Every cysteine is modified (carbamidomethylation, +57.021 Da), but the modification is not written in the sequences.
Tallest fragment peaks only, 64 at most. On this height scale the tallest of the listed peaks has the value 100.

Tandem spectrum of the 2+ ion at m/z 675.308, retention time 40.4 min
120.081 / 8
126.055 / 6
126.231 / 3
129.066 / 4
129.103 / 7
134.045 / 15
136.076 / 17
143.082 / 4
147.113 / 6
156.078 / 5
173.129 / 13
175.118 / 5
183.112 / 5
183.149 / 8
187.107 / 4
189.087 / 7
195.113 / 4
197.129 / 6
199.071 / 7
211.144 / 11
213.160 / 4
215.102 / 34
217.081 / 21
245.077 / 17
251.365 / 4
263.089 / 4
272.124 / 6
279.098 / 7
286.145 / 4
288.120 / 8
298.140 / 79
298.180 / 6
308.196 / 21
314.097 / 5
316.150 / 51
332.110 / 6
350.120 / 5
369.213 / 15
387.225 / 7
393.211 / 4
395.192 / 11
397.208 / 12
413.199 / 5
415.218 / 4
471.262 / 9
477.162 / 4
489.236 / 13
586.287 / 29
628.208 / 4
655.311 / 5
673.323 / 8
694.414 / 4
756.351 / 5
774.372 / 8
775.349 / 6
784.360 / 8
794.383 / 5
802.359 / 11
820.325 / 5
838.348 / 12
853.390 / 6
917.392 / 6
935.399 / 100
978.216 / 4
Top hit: VDTVPPLYDSED
Estimated confidence: near certain
Formula: C59H88N12O24
Monoisotopic mass: 1348.6034 Da
Share of listed intensity explained: 72%
Bond coverage: 8 of 11
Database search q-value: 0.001
Precursor neutral mass: 1348.601 Da
Order taken from the database: V1-D2, P6-L7, Y8-D9
Matched peaks: 134.05 (y1), 136.08 (Y immonium), 183.15 (PL-CO internal), 187.11 (a2), 189.09 (DT-CO internal), 195.11 (PP internal), 197.13 (VP internal), 199.07 (DT-H2O internal), 211.14 (PL internal), 215.10 (b2), 217.08 (DT internal), 245.08 (y2-H2O), 263.09 (y2), 279.10 (YD internal), 298.14 (b3-H2O), 308.20 (PPL internal), 316.15 (b3), 332.11 (y3-H2O), 350.12 (y3), 387.23 (a4), 397.21 (b4-H2O), 415.22 (b4), 471.26 (PPLY internal), 489.24 (PLYD internal), 586.29 (PPLYD internal), 628.21 (y5), 673.32 (PPLYDS internal), 838.35 (y7), 917.39 (y8-H2O), 935.40 (y8)

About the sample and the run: Species in the dataset: Legionella pneumophila subsp. pneumophila and Legionella pneumophila subsp. pneumophila str. Philadelphia 1. Sample details: strain: Philadelphia 1 (ATCC 33152); extract: StrepXT affinity purification, SDS-PAGE gel band. Digestion protease: trypsin. Tandem mass spectra were obtained on Orbitrap Exploris 240.